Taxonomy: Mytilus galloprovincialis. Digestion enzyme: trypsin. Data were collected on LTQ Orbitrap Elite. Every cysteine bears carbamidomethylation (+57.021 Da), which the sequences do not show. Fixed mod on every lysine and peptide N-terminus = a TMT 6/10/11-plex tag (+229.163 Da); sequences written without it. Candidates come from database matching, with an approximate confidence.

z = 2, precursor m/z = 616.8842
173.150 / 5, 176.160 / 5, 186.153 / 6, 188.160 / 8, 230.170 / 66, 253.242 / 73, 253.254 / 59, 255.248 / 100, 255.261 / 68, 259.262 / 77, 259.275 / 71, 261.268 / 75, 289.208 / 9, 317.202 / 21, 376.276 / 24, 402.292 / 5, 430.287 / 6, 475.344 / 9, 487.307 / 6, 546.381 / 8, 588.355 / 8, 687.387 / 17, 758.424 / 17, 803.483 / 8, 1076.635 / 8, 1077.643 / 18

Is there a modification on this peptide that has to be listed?
The answer is no.

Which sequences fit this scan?
SLGEAAVK - firm, 99%

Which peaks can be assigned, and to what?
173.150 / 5 [unknown], 176.160 / 5 [unknown], 186.153 / 6 [unknown], 188.160 / 8 [unknown], 230.170 / 66 [whole tag], 253.242 / 73 [unknown], 253.254 / 59 [unknown], 255.248 / 100 [unknown], 255.261 / 68 [unknown], 259.262 / 77 [unknown], 259.275 / 71 [unknown], 261.268 / 75 [unknown], 289.208 / 9 [a1], 317.202 / 21 [b1], 376.276 / 24 [y1], 402.292 / 5 [a2], 430.287 / 6 [b2], 475.344 / 9 [y2], 487.307 / 6 [b3], 546.381 / 8 [y3], 588.355 / 8 [unknown], 687.387 / 17 [b5], 758.424 / 17 [b6], 803.483 / 8 [y6], 1076.635 / 8 [unknown], 1077.643 / 18 [unknown]

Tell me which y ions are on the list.
y1, y2, y3 and y6.

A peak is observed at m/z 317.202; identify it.
m/z 317.202 is labelled b1, which refers to the first residue (S), charge 1+.

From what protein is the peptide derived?
3-methylcrotonyl-CoA carboxylase alpha subunit (MGAL_10B020298, A0A8B6HQN1), residues 292 to 299.

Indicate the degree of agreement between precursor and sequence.
We calculate m/z 616.8844, so the error is -0.3 ppm.